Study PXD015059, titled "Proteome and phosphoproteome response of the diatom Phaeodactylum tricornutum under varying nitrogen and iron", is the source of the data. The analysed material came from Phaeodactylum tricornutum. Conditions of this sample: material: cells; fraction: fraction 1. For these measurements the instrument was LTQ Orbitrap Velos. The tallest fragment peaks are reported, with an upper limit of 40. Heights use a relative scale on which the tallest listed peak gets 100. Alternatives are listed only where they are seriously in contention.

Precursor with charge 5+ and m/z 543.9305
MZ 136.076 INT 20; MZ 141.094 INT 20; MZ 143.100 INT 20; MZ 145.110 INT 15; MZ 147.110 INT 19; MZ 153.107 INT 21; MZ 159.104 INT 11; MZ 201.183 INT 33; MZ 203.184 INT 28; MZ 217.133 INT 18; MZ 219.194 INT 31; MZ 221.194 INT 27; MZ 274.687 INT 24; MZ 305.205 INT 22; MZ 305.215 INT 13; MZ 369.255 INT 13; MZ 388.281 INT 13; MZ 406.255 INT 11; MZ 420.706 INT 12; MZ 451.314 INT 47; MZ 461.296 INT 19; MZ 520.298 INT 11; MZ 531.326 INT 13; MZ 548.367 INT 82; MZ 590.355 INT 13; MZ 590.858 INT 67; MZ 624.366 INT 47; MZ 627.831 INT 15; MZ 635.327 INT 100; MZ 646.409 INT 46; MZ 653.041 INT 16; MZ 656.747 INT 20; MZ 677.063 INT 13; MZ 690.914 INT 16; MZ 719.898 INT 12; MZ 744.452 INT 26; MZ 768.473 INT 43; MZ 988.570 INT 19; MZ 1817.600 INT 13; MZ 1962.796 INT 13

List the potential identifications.
[iTRAQ8plex]-TNDIK[iTRAQ8plex]PFPK[iTRAQ8plex]VDPK[iTRAQ8plex] [0.99]

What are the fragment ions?
635.327 [b3] | 548.367 [y2] | 590.858 [b5++] | 451.314 [y1] | 646.409 [y6++] | 768.473 [y8++] | 744.452 [y4-H2O] | 274.687 [y2++] | 656.747 [y9+++] | 988.570 [internal PFPK[iTRAQ8plex]VD] | 305.215 [tag ion] | 406.255 [b1] | 520.298 [b2]